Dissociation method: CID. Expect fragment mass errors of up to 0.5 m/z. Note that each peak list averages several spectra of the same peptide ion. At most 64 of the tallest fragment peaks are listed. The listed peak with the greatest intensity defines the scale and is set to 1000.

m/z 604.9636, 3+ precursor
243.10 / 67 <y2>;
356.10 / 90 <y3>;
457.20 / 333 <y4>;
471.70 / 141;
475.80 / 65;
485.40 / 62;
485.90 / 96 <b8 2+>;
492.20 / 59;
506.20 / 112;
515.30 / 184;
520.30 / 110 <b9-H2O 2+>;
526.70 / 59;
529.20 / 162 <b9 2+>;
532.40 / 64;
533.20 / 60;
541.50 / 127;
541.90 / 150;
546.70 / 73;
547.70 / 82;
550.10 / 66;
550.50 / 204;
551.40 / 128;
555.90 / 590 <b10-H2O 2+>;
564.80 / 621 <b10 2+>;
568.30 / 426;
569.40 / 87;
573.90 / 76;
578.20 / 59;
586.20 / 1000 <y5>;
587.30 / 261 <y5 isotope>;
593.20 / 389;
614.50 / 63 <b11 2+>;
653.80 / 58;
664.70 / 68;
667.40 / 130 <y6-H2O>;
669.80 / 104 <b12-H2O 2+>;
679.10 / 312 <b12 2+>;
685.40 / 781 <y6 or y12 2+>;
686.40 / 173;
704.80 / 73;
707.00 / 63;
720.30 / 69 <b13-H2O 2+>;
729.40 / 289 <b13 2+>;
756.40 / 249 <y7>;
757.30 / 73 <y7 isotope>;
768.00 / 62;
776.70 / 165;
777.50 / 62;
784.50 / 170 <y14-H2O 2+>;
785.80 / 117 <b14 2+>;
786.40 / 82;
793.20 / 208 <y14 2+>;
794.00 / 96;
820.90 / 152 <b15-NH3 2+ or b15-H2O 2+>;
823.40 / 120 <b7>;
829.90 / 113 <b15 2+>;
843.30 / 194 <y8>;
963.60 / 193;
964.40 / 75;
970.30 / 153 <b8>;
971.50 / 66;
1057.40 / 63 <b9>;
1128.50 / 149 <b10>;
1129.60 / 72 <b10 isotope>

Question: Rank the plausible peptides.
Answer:
- VQDTHELFSAVETLSH, 99%